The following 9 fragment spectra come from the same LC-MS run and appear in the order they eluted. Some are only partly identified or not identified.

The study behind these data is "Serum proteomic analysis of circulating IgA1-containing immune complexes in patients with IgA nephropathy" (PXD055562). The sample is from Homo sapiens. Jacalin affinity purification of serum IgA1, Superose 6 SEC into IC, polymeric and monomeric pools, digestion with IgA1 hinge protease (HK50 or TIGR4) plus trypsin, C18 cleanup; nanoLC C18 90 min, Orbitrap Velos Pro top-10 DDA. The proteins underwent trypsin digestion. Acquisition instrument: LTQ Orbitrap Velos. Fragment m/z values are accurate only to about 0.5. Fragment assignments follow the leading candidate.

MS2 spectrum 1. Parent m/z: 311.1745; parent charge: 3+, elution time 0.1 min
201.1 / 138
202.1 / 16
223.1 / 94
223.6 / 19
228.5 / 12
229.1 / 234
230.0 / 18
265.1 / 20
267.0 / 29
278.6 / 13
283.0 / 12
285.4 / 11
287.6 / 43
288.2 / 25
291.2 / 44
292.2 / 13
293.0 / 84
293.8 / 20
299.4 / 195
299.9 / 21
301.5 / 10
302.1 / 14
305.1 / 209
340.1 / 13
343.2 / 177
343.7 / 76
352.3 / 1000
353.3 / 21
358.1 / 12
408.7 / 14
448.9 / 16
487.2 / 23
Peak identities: no ion series assigned
Hits: no peptide assigned

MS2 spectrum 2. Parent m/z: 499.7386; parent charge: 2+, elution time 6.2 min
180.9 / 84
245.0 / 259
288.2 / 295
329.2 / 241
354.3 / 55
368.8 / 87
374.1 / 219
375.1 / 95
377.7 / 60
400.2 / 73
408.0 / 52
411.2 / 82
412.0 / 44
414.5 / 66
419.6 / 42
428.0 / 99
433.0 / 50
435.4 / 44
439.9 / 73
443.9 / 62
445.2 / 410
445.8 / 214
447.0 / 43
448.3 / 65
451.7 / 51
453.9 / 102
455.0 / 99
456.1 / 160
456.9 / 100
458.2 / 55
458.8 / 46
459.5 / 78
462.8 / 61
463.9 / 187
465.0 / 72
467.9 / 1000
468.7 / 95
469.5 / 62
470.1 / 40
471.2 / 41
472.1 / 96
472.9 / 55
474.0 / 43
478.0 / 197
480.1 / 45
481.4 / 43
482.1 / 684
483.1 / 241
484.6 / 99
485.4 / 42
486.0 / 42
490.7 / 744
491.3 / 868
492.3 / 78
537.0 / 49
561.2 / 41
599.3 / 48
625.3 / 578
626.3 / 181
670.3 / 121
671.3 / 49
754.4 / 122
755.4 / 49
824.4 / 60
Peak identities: y3 (329.2), y4 (400.2), y6 (625.3), y7 (754.4), y7++ (377.7), b2 (245.0), b3 (374.1), b4 (471.2), b5 (599.3), b6 (670.3), b8 (824.4), y7-H2O++ (368.8), prec-H2O++ (490.7), y6 isotope (626.3), b6 isotope (671.3), y7 isotope (755.4)
Hits: {"M(ox)PEPQAPGR": 0.95}
Molecular formula: C41H67N13O14S
Theoretical neutral mass: 997.4651 Da
Termini: one end was not made by the enzyme

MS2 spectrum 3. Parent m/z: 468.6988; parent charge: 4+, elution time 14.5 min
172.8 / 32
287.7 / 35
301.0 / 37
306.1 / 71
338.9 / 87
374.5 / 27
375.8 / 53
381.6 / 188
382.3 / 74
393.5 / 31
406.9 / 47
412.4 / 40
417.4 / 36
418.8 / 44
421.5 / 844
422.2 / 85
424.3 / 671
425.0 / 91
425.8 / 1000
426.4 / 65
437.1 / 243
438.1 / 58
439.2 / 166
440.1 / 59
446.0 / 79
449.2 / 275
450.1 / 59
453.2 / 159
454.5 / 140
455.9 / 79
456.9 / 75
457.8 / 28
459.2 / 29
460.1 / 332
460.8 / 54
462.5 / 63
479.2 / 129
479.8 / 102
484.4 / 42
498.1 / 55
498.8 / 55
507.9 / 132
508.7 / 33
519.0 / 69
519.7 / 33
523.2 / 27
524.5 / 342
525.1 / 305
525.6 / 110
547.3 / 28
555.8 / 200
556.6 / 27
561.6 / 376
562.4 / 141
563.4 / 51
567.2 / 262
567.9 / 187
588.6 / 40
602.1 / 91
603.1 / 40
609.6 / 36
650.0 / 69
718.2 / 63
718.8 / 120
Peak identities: y2 (306.1), y3 (437.1), y7++ (439.2), y8++ (507.9), y8+++ (338.9), y10+++ (424.3), y12+++ (524.5), b3 (301.0), b5 (602.1), b9++ (555.8), y6++ or y9+++ (381.6), y3 isotope (438.1), b5 isotope (603.1)
Hits: {"GDQWDKQHDMGHMMR": 0.99}
Molecular formula: C76H114N26O24S3
Theoretical neutral mass: 1870.7661 Da
Termini: one end was not made by the enzyme

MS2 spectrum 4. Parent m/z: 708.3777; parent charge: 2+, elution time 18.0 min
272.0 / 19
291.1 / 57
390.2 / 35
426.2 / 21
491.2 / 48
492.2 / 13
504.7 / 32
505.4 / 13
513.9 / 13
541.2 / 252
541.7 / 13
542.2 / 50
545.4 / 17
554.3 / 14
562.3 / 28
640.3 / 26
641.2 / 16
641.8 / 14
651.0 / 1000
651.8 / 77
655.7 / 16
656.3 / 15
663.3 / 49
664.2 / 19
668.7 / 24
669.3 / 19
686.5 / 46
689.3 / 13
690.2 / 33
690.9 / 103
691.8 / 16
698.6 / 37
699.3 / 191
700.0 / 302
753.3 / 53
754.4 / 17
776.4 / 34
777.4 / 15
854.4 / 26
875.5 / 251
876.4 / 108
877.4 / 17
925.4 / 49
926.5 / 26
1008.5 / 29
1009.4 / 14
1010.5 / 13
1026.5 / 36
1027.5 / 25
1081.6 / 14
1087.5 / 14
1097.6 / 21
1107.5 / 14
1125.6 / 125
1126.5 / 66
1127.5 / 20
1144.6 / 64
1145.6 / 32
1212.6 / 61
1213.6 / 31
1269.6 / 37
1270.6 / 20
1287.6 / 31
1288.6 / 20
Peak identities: y3 (291.1), y4 (390.2), y5 (491.2), y6 (562.3), y7 (663.3), y8 (776.4), y9 (875.5), y12 (1144.6), y13++ (651.0), b4 (426.2), b5 (541.2), b6 (640.3), b7 (753.3), b8 (854.4), b9 (925.4), b10 (1026.5), b11 (1125.6), b12 (1212.6), b13 (1269.6), b10-H2O (1008.5), a11 (1097.6), prec-H2O++ (699.3), y5 isotope (492.2), y7 isotope (664.2), b7 isotope (754.4), y8 isotope (777.4), y9 isotope (876.4), b9 isotope (926.5), b10 isotope (1027.5), y12 isotope (1145.6), b12 isotope (1213.6), b13 isotope (1270.6)
Hits: {"DRGPDVLTATVSGK": 0.99}
Molecular formula: C59H102N18O22
Theoretical neutral mass: 1414.7416 Da
Termini: one end was not made by the enzyme

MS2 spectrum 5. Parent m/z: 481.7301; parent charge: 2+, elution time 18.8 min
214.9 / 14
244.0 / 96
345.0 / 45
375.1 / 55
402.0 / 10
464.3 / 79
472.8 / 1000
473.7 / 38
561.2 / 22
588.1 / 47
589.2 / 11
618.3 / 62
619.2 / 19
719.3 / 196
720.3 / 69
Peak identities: y3 (375.1), b5 (588.1), prec-H2O++ (472.8), b5 isotope (589.2)
Hits: {"NQTEDSLR": 0.80}

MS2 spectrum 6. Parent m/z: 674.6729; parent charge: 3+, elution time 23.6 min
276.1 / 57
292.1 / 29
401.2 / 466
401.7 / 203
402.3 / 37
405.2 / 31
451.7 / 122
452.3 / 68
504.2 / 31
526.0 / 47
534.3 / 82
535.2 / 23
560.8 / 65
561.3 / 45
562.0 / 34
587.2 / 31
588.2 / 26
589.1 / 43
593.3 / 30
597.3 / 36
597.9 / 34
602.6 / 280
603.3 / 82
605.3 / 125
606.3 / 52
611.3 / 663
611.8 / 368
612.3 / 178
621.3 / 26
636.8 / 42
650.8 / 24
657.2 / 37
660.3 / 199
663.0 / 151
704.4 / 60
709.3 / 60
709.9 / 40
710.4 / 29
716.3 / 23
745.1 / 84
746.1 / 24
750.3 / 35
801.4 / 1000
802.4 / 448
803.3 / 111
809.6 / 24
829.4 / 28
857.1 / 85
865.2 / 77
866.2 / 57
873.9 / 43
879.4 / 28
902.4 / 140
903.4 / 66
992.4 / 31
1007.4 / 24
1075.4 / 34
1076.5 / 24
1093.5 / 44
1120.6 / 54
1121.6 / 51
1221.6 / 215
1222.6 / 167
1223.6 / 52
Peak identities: y2 (276.1), y3 (405.2), y4 (534.3), y5 (605.3), y6 (704.4), y7 (801.4), y7++ (401.2), y8 (902.4), y8++ (451.7), y11++ (636.8), b2 (292.1), b5 (621.3), b6 (750.3), b7 (879.4), b8 (1007.4), b8++ (504.2), b9 (1120.6), b9++ (560.8), b10 (1221.6), b10++ (611.3), b11++ (660.3), b12++ (709.3), b13++ (745.1), b14++ (809.6), b15++ (873.9), y5-H2O (587.2), y15-H2O++ (857.1), b10-H2O++ (602.6), y4 isotope (535.2), y5 isotope (606.3), y7 isotope (802.4), y8 isotope (903.4), b10 isotope (1222.6)
Hits: {"YKSELEEQLTPVAEETR": 0.99}
Molecular formula: C87H140N22O33
Theoretical neutral mass: 2020.9953 Da
Termini: one end was not made by the enzyme

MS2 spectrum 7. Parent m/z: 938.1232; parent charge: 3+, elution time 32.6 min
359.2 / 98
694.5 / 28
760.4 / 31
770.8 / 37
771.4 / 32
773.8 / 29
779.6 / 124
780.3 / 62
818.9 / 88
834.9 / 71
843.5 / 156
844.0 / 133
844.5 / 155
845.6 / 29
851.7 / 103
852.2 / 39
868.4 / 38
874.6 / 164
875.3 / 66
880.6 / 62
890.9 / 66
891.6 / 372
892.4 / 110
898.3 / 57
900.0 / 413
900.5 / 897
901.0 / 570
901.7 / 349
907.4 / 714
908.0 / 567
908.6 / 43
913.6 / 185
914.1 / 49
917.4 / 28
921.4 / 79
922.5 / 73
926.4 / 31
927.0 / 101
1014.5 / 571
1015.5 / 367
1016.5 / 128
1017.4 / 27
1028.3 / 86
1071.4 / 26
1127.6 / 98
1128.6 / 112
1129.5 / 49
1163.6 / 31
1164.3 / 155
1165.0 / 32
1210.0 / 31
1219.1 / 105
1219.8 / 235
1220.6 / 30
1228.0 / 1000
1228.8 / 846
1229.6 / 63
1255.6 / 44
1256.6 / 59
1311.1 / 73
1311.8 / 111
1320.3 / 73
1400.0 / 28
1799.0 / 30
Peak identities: y4 (359.2), y10 (917.4), y11 (1014.5), y12 (1127.6), b7 (780.3), b13++ (694.5), b15++ (779.6), b17 (1799.0), b17++ (900.0), b23++ (1163.6), b24++ (1228.0), b16++ or y9-NH3 (843.5), b24-NH3++ or b24-H2O++ (1219.1), y11 isotope (1015.5)
Hits: {"TPFVTHPGYDTGNGIQLPGTSGQQPSVG": 0.90}
Molecular formula: C123H186N34O42
Theoretical neutral mass: 2811.3464 Da
Termini: one end was not made by the enzyme

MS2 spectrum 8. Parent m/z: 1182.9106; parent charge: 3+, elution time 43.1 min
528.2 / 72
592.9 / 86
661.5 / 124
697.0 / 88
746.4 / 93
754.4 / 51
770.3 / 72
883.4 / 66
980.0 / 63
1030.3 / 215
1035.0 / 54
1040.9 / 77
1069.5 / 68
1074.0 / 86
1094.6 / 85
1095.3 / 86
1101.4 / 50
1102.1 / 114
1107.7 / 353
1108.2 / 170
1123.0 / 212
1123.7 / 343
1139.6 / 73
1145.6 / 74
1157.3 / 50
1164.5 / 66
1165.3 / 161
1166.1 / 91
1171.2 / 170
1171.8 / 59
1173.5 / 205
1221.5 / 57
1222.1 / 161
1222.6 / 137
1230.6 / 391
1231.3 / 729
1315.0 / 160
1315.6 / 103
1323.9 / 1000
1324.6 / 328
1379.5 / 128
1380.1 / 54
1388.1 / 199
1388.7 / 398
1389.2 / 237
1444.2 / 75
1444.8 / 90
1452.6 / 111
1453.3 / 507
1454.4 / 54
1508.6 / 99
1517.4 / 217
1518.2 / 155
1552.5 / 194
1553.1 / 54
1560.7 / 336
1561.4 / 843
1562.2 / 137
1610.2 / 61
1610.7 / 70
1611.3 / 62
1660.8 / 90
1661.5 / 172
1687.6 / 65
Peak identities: y9++ (528.2), y10++ (592.9), y11++ (661.5), y12++ (697.0), y13++ (746.4), y17++ (980.0), y18++ (1030.3), y19++ (1094.6), y20++ (1123.0), y22++ (1230.6), y23++ (1323.9), y24++ (1388.7), y25++ (1452.6), y26++ (1517.4), y27++ (1560.7), y27+++ (1040.9), y28++ (1610.7), y28+++ (1074.0), y29++ (1660.8), y29+++ (1107.7), y30+++ (1145.6), y21-H2O++ (1164.5), b7-H2O (754.4), b8-H2O (883.4)
Hits: {"ILTVSEEEWNTGETYTCVVAHEALPNRVTER": 0.99}
Molecular formula: C153H240N42O53S
Theoretical neutral mass: 3545.7097 Da
Termini: one end was not made by the enzyme

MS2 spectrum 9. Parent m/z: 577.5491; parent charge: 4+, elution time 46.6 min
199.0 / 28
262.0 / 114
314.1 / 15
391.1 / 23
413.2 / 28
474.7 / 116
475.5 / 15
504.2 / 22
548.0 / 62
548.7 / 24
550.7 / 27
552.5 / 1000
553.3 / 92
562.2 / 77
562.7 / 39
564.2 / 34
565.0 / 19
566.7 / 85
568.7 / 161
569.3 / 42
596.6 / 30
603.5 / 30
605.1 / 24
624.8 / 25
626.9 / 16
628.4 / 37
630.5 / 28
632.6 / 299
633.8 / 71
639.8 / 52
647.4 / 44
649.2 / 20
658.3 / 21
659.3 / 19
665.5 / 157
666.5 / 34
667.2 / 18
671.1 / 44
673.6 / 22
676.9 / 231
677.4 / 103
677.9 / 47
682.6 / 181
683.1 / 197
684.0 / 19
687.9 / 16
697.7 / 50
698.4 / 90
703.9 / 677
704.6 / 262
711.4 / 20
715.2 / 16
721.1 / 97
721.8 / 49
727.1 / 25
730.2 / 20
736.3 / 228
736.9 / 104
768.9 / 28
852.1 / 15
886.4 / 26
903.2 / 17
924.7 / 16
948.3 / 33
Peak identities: y14++ (721.1), b13++ (568.7), b16++ (703.9), b17++ (768.9), a6 (553.3)
Hits: {"MPHSAGGTAGVGLEAAEPTALLTR": 0.15, "M(ox)DQLEKEKNILTAQLQEMK isolated at M+1": 0.10}